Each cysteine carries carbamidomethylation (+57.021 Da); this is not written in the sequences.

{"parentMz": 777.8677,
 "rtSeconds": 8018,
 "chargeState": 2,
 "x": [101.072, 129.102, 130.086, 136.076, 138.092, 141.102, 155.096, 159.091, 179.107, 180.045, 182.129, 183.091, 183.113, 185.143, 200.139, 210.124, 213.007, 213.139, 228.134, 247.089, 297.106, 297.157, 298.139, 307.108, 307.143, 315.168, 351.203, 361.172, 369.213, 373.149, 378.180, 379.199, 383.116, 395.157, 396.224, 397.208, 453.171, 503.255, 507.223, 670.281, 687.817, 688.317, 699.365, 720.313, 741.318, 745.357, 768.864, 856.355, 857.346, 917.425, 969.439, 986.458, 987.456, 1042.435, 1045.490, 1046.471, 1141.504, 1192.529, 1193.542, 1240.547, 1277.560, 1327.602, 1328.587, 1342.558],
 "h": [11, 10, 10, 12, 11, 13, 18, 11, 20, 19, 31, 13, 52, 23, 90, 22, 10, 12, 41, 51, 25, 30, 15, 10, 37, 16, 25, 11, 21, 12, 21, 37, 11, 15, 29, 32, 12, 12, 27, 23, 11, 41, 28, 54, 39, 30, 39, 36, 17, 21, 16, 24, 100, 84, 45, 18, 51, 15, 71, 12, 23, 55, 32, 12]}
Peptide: QVSVVWDAYEACK [secure, 99%]
Chemical formula: C69H103N17O22S | Precursor error: +1.6 ppm | Share of listed intensity explained: 43% | Bonds covered: 10 of 12 | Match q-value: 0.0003 | Measured neutral mass: 1553.721 Da | Residues the ladder does not order: Q1-V2, C12-K13
Labelled peaks:
* 307.143 = y2
* 378.180 = y3
* 507.223 = y4
* 670.281 = y5
* 741.318 = y6
* 856.355 = y7
* 1042.435 = y8
* 1141.504 = y9
* 1240.547 = y10
* 1327.602 = y11
* 228.134 = b2
* 315.168 = b3
* 129.102 = y1-18
* 130.086 = y1-17
* 210.124 = b2-18
* 297.157 = b3-18
* 298.139 = b3-17
* 396.224 = b4-18
* 397.208 = b4-17
* 101.072 = a1
* 200.139 = a2
* 768.864 = prec-18^2
* 373.149 = internal-WDA
* 136.076 = Imm-Y
* 159.091 = Imm-W

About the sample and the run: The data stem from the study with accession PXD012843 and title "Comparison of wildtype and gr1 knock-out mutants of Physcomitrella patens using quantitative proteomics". Sample: Physcomitrium patens. The study asks how loss of the plastid/mitochondrial glutathione reductase GR1 affects the moss proteome and redox balance. Wild-type background (redox sensor line) and gr1 knockout protonema were metabolically labelled with 15N and mixed, under low light or after 1 h of high light, with one label swap per light condition. Experimental condition: material: protonema; treatment: high light; time: 1 h; mixed genotypes: wild type background (plastid roGFP2 sensor line) and gr1 knockout. The proteins had been digested by trypsin. The peptide ions were fragmented by HCD; the mass spectrometer was Q Exactive.